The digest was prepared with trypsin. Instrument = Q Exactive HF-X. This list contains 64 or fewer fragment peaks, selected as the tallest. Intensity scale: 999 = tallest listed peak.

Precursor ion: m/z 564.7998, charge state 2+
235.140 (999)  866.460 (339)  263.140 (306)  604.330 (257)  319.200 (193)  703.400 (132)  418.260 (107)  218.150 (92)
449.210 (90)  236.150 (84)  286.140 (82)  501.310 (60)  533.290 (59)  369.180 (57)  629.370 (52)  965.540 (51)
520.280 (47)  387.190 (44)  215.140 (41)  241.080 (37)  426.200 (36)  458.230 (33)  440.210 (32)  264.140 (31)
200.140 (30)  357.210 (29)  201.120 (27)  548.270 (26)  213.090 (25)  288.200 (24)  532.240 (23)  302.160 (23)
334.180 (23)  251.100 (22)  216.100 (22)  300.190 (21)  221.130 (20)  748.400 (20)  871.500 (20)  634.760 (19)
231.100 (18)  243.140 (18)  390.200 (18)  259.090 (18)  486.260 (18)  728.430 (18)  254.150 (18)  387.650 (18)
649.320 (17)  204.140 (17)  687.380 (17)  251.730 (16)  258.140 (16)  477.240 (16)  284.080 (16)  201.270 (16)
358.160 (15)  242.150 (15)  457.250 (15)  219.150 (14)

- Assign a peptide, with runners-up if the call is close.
  YVYVADVTAK
Match confidence: almost certain
Runners-up: none found

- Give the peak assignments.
  y2 = 218.150 | y3 = 319.200 | y4 = 418.260 | y5 = 533.290 | y6 = 604.330 | y7 = 703.400 | y8 = 866.460 | y9 = 965.540 | b2 = 263.140 | b3 = 426.200 | y2-H2O = 200.140 | y2-NH3 = 201.120 | y5-H2O++ = 258.140 | a2 = 235.140 | int. VAD = 286.140 | int. ADVT = 387.190

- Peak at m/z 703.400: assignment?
  Ion: y7. m/z: 703.400. Corresponds to the last 7 residues (VADVTAK), charge 1+.